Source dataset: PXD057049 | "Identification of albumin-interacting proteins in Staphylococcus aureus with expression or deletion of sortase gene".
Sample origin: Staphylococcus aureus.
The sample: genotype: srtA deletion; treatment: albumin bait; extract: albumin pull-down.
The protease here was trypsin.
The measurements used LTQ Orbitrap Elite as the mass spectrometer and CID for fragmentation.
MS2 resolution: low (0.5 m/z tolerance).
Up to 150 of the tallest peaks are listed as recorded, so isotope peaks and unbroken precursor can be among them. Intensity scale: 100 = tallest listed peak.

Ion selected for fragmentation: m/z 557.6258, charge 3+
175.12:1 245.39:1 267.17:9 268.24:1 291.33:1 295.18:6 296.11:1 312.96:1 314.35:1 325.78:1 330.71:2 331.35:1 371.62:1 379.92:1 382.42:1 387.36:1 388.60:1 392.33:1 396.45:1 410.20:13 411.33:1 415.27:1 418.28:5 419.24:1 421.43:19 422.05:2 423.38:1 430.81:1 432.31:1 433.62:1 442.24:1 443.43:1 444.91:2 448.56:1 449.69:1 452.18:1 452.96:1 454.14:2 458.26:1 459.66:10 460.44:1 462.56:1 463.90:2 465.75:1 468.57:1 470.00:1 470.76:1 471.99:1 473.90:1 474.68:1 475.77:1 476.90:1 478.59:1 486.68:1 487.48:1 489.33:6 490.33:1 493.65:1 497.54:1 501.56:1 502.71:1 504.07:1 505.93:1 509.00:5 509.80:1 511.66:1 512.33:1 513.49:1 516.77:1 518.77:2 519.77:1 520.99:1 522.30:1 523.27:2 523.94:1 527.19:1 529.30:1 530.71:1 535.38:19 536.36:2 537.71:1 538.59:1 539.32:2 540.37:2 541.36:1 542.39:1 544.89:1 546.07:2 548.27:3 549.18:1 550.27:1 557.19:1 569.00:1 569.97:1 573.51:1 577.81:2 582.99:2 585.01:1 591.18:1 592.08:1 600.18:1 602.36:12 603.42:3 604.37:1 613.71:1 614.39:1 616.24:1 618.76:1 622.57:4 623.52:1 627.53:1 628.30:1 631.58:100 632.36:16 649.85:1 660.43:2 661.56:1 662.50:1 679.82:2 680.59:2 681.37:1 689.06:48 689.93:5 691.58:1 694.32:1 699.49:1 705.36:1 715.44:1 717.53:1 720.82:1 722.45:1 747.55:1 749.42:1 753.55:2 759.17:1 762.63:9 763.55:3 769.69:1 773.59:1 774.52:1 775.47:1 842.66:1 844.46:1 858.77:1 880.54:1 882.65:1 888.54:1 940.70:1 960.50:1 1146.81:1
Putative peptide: FFDPKRYDLASVGR (99%)
Modifications: none; Chemical formula: C77H115N21O21; Theoretical neutral mass: 1669.8576 Da; Mass error: -1.2 ppm; Cleavages seen: 6 of 13; Neutral mass: 1669.856 Da
Matched peaks: 418.28 is y4+, 489.33 is y5+, 602.36 is y6+, 631.58 is y11++, 421.43 is y11+++, 689.06 is y12++, 459.66 is y12+++, 762.63 is y13++, 509.00 is y13+++, 295.18 is b2+, 410.20 is b3+, 535.38 is b8++, 622.57 is y11-H2O++, 267.17 is a2+, 411.33 is b3+ 13C, 419.24 is y4+ 13C, 490.33 is y5+ 13C, 603.42 is y6+ 13C